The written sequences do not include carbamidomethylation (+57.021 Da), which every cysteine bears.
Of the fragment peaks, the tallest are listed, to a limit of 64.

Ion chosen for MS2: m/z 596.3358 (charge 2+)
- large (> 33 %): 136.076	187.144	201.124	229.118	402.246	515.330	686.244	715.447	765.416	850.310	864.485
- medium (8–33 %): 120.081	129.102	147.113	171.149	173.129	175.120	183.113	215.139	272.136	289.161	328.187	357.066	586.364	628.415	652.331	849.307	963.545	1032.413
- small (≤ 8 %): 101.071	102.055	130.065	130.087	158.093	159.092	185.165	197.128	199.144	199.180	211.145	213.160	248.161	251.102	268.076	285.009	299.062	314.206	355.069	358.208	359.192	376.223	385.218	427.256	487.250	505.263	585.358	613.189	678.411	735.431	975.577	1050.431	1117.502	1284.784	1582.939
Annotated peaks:
a2	201.124
b2	229.118
y7	864.485
y6	765.416
b3	328.187
y5	652.331
immonium F	120.081
y1	147.113
y8	963.545
y1-H2O	129.102
y3-NH3	359.192
y4	505.263
immonium Q	101.071
immonium E	102.055
y1-NH3	130.087
y3-H2O	358.208
b4	427.256
y3	376.223
y2	248.161
y4-H2O	487.250
Possible sequences:
1) DLVVLFEQTK | 0.99
Formula: C55H90N12O17 | Mass error: +2.0 ppm | Intensity explained: 31% | Bond coverage: 8 of 9 | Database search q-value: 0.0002 | Neutral mass: 1190.657 Da

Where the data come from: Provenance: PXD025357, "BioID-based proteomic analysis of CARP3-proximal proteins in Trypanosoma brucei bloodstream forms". Sample species: Trypanosoma brucei. The digesting enzyme was trypsin. Run on Q Exactive. Fragments with a clear isotope pattern were recalculated as singly charged ions.